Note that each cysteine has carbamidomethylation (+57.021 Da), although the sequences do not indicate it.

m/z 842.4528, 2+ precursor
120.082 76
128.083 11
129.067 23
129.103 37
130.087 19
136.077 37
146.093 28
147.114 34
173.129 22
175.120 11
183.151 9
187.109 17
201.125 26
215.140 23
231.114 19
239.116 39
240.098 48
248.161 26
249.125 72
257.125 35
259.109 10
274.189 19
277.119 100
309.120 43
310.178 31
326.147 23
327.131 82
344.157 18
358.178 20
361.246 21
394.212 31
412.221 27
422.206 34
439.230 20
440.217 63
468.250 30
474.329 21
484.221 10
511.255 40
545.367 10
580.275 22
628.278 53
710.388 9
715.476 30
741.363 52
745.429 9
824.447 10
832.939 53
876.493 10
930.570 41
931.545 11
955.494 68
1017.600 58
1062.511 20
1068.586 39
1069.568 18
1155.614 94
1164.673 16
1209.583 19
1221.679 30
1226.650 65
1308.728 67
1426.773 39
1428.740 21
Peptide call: EFVSGFSGSAGLALITK - 99%
Modified residues: none
Chemical formula: C77H122N18O24
Precursor mass error: +1.8 ppm
Share of listed intensity explained: 32%
Cleavages seen: 12 of 16
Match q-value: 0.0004
Protein match: Aminopeptidase P1 (APP1, F4JQH3)
Residues: 43-59
Protein's organism: Arabidopsis thaliana
Order taken from the database: E1-F2, G8-A10, G11-L12
What each peak is:
120.082 76 imm. F
128.083 11 ?
129.067 23 ?
129.103 37 y(1)-H2O
130.087 19 y(1)-NH3
136.077 37 ?
146.093 28 ?
147.114 34 y(1)
173.129 22 ?
175.120 11 ?
183.151 9 ?
187.109 17 ?
201.125 26 ?
215.140 23 ?
231.114 19 ?
239.116 39 ?
240.098 48 ?
248.161 26 y(2)
249.125 72 a(2)
257.125 35 ?
259.109 10 b(2)-H2O
274.189 19 ?
277.119 100 b(2)
309.120 43 ?
310.178 31 ?
326.147 23 ?
327.131 82 ?
344.157 18 ?
358.178 20 b(3)-H2O
361.246 21 y(3)
394.212 31 ?
412.221 27 ?
422.206 34 ?
439.230 20 ?
440.217 63 ?
468.250 30 ?
474.329 21 y(4)
484.221 10 ?
511.255 40 ?
545.367 10 y(5)
580.275 22 ?
628.278 53 ?
710.388 9 ?
715.476 30 y(7)
741.363 52 ?
745.429 9 ?
824.447 10 ?
832.939 53 ?
876.493 10 ?
930.570 41 y(10)
931.545 11 ?
955.494 68 ?
1017.600 58 y(11)
1062.511 20 ?
1068.586 39 ?
1069.568 18 ?
1155.614 94 ?
1164.673 16 y(12)
1209.583 19 ?
1221.679 30 y(13)
1226.650 65 ?
1308.728 67 y(14)
1426.773 39 ?
1428.740 21 ?
Likely also present: QQSLASLLTLCSAYK (2+, m/z 841.94): b(2) 257.125, y(2) 310.178, b(3) 344.157, y(4) 468.250, y(5) 628.278, y(6) 741.363, y(8) 955.494, y(9) 1068.586, y(10) 1155.614, y(11) 1226.650, y(13) 1426.773

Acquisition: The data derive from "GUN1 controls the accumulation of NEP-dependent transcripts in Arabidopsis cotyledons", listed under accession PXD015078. Species: Arabidopsis thaliana. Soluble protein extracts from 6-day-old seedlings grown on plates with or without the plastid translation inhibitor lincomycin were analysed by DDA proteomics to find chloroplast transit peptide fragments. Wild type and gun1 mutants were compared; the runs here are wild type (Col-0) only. Conditions of this sample: strain: Col-0; genotype: wild type; material: seedlings (cotyledons); treatment: none (no lincomycin); time: 6 days after sowing; extract: soluble protein fraction. The proteins were cleaved with trypsin. What were the spectra measured on? Q Exactive.